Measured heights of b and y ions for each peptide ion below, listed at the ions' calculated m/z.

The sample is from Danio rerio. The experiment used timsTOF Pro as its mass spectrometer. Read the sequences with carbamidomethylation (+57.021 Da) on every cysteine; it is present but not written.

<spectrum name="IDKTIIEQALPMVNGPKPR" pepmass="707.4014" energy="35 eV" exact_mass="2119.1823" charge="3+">
<mz>272.17 277.67 357.21 384.23 400.27 407.24 449.75 458.26 471.27 497.32 498.28 506.79 554.34 554.82 563.33 571.34 590.34 611.86 654.37 668.38 684.43 718.89 767.45 775.43 812.44 813.47 831.97 882.50 898.49 941.53 946.54 995.55 1004.06 1012.57 1108.63 1125.65 1179.67</mz>
<h>17 16 27 23 21 21 19 22 25 20 100 30 18 23 21 18 10 12 23 36 22 14 33 38 13 5 28 17 48 6 11 65 17 19 11 5 17</h>
<annotation>"y2" "y5 2+" "b3" "y7 2+" "y3" "b7 2+" "y8 2+" "b4" "b8 2+" "y4" "y9 2+" "b9 2+" "y5" "y10 2+" "b10 2+" "b5" "y11 2+" "b11 2+" "y12 2+" "y6" "b6" "y13 2+" "y7" "y14 2+" "b15 2+" "b7" "y15 2+" "y16 2+" "y8" "b8" "y17 2+" "y9" "y18 2+" "b9" "y10" "b10" "y11"</annotation>
</spectrum>

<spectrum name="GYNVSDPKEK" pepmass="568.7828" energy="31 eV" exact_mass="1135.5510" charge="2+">
<mz>221.09 335.14 404.25 501.30 616.33 636.26 703.36 802.43 916.47 990.45</mz>
<h>62 53 13 100 27 12 53 44 44 27</h>
<annotation>"b2" "b3" "y3" "y4" "y5" "b6" "y6" "y7" "y8" "b9"</annotation>
</spectrum>

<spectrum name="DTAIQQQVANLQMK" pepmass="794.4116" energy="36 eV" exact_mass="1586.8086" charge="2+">
<mz>217.08 278.15 288.12 401.20 406.21 519.30 529.26 633.34 657.32 704.38 785.38 803.44 884.45 931.50 955.48 1059.56 1069.53 1187.62 1310.67</mz>
<h>9 18 24 31 28 32 49 65 24 89 100 44 16 41 8 23 4 14 4</h>
<annotation>"b2" "y2" "b3" "b4" "y3" "y4" "b5" "y5" "b6" "y6" "b7" "y7" "b8" "y8" "b9" "y9" "b10" "y10" "b12"</annotation>
</spectrum>